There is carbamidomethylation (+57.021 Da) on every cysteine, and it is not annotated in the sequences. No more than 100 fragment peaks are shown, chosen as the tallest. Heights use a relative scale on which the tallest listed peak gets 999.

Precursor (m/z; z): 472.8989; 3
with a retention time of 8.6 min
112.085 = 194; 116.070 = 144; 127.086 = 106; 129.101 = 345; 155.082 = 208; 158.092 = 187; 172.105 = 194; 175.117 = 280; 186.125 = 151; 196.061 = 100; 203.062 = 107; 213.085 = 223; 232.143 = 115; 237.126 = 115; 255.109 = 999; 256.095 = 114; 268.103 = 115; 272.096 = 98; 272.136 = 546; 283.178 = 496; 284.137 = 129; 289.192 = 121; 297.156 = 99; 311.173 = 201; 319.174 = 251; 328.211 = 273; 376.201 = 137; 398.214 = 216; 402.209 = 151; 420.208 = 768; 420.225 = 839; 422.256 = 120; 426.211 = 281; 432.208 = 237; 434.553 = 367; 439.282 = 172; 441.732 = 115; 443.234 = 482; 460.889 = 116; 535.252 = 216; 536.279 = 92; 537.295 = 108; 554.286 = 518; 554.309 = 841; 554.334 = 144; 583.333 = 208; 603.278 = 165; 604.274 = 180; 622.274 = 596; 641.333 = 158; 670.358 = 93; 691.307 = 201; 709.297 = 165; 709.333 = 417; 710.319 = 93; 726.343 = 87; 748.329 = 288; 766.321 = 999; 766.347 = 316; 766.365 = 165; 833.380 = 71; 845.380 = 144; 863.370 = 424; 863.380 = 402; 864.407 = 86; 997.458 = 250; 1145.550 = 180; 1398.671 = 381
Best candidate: DRPGKPGSSDTSGR
How sure: 99%
Close rivals: none in contention
Precursor mass error: -0.3 ppm
Observed mass: 1415.675 Da
Termini: one end was not made by the enzyme
Stretches of unproven order: P3-G4
Identified fragments: immonium R-NH3 (112.09), internal PG-CO (127.09), internal PG (155.08), y1-NH3 (158.09), y1 (175.12), internal GK (186.13), y2 (232.14), b2-NH3 (255.11), b2 (272.14), internal PGK (283.18), y3 (319.17), b8++ (398.21), y4-H2O (402.21), y4 (420.23), b4 (426.21), y9++ (432.21), y13+++ (434.55), internal RPGK (439.28), b9++ (441.73), y5 (535.25), b5-H2O (536.28), b5-NH3 (537.30), b5 (554.31), y6-H2O (604.27), y6 (622.27), y7-H2O (691.31), y7 (709.30), y8-H2O (748.33), y8 (766.32), y9-H2O (845.38), y9 (863.38), b9-H2O (864.41), b10 (997.46), y12 (1145.55)

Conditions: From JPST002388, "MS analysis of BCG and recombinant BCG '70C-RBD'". Recorded for this sample: organism: Mycobacterium bovis BCG; medium: Sauton medium; extract: SDS-PAGE gel band, in-gel trypsin digest. Protein cleavage by trypsin. Mass spectrometer used: TripleTOF 5600.